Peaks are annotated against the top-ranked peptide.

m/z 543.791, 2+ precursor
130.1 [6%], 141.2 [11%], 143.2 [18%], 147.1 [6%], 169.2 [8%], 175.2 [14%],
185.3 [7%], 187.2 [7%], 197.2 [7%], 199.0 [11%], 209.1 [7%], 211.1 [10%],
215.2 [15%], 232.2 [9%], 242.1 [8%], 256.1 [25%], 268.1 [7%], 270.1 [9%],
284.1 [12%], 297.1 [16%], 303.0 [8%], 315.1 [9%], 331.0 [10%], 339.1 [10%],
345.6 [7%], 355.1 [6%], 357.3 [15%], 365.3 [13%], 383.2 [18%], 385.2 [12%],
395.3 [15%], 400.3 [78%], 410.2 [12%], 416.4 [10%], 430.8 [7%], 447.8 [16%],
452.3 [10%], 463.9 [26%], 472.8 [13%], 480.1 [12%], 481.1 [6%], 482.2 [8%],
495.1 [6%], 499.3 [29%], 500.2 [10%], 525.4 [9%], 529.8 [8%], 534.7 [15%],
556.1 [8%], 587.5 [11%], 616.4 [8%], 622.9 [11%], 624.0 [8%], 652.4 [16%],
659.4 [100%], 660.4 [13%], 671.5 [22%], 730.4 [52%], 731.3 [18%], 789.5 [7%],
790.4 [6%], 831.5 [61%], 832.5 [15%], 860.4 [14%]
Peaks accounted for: 175.2 y(1), 400.3 y(4), 499.3 y(5), 659.4 y(6), 730.4 y(7), 831.5 y(8), 416.4 y(8)^2, 472.8 y(9)^2, 143.2 b(2), 256.1 b(3), 357.3 b(4), 410.2 b(5)-H2O, 534.7 precursor-H2O^2, 500.2 y(5) 13C, 660.4 y(6) 13C, 731.3 y(7) 13C, 832.5 y(8) 13C
Peptide candidates:
1. AALTAC[Carbamidomethyl]VPGAR [almost certain, 99%]
Modified residues: carbamidomethylation on C6
Share of listed intensity explained: 51%
Bond coverage: 7 of 10
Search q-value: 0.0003
Measured neutral mass: 1085.567 Da

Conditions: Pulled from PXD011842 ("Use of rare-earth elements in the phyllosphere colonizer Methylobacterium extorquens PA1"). Source species: Methylorubrum extorquens PA1. Conditions of this sample: strain: PA1; material: bacterial cells. The proteins underwent trypsin digestion. Instrument = Orbitrap Fusion; fragmentation = HCD. Fragment m/z values are accurate only to about 0.5.